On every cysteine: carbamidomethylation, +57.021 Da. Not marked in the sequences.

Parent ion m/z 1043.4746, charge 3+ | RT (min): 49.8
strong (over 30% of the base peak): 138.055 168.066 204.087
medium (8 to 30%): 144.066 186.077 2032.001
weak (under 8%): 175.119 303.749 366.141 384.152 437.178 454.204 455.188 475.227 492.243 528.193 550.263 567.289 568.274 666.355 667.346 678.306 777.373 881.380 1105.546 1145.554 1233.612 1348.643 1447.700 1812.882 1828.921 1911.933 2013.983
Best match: unassigned
Measured neutral mass: 3127.402 Da

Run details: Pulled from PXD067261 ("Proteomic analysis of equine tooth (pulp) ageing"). Biological source: Equus caballus. Label-free proteomics of horse cheek tooth dental pulp to characterise protein changes with ageing and dental disease. Teeth came from mature adult, old healthy and diseased (apical infection) horses, with old healthy teeth as age-matched controls for disease. Cleavage enzyme: trypsin. Acquisition instrument: Q Exactive HF.